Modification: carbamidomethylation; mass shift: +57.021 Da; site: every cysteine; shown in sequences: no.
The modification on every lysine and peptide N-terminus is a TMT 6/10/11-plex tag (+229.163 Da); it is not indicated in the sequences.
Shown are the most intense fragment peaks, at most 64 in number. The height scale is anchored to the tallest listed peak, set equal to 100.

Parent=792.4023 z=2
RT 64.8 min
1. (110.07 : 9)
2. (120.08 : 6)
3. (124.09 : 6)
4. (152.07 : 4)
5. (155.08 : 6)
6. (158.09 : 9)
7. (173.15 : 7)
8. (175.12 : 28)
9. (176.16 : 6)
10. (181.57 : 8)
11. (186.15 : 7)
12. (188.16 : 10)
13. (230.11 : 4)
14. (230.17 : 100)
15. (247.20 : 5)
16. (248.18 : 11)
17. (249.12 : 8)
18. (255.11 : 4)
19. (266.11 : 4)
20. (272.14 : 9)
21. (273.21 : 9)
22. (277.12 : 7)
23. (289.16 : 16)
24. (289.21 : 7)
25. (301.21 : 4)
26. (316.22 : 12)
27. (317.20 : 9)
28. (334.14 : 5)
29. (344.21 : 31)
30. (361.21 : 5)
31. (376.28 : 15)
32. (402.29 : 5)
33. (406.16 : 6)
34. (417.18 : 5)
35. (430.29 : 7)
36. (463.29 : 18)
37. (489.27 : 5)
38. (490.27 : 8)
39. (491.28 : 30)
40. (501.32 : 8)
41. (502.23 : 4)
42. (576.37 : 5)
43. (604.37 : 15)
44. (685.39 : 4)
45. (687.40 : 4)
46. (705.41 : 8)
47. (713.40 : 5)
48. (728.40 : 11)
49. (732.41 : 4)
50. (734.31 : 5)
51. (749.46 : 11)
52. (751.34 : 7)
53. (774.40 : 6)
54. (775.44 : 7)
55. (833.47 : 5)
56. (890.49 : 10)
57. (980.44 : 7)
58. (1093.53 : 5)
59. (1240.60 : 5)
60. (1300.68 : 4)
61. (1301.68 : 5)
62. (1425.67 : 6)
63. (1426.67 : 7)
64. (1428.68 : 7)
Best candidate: NFITQGP[Oxidation]YENR
Estimated confidence: 0.70
Measured neutral mass: 1582.790 Da
Peaks accounted for:
1. (110.07 : 9) none
2. (120.08 : 6) imm F
3. (124.09 : 6) none
4. (152.07 : 4) none
5. (155.08 : 6) none
6. (158.09 : 9) y(1)-NH3
7. (173.15 : 7) none
8. (175.12 : 28) y(1)
9. (176.16 : 6) none
10. (181.57 : 8) none
11. (186.15 : 7) none
12. (188.16 : 10) none
13. (230.11 : 4) none
14. (230.17 : 100) cleaved tag
15. (247.20 : 5) none
16. (248.18 : 11) none
17. (249.12 : 8) none
18. (255.11 : 4) none
19. (266.11 : 4) none
20. (272.14 : 9) y(2)-NH3
21. (273.21 : 9) none
22. (277.12 : 7) none
23. (289.16 : 16) y(2)
24. (289.21 : 7) none
25. (301.21 : 4) none
26. (316.22 : 12) a(1)
27. (317.20 : 9) none
28. (334.14 : 5) int GP[Oxidation]Y
29. (344.21 : 31) b(1)
30. (361.21 : 5) none
31. (376.28 : 15) none
32. (402.29 : 5) none
33. (406.16 : 6) int P[Oxidation]YE
34. (417.18 : 5) none
35. (430.29 : 7) none
36. (463.29 : 18) a(2)
37. (489.27 : 5) none
38. (490.27 : 8) none
39. (491.28 : 30) b(2)
40. (501.32 : 8) none
41. (502.23 : 4) none
42. (576.37 : 5) a(3)
43. (604.37 : 15) b(3)
44. (685.39 : 4) none
45. (687.40 : 4) b(4)-H2O
46. (705.41 : 8) b(4)
47. (713.40 : 5) none
48. (728.40 : 11) none
49. (732.41 : 4) none
50. (734.31 : 5) y(6)-NH3
51. (749.46 : 11) none
52. (751.34 : 7) y(6)
53. (774.40 : 6) none
54. (775.44 : 7) none
55. (833.47 : 5) b(5)
56. (890.49 : 10) b(6)
57. (980.44 : 7) y(8)
58. (1093.53 : 5) y(9)
59. (1240.60 : 5) y(10)
60. (1300.68 : 4) none
61. (1301.68 : 5) none
62. (1425.67 : 6) none
63. (1426.67 : 7) none
64. (1428.68 : 7) none

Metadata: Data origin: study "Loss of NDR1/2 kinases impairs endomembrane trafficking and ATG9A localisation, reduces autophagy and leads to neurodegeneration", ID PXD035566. The sample derives from Mus musculus. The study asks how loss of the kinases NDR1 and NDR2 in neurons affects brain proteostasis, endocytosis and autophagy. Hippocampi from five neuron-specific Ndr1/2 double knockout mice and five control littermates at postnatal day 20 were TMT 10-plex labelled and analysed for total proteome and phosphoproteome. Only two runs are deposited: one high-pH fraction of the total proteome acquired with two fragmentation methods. Experimental condition: strain: C57BL/6J background; material: hippocampus; time: postnatal day 20; extract: total proteome (phospho-enrichment flow-through), high-pH reversed-phase fraction; tmt mix: 5 control and 5 Ndr1/2 double knockout hippocampi; fraction: high-pH fraction 4. Proteins were subjected to digestion with trypsin. Which instrument and fragmentation? Orbitrap Eclipse and HCD.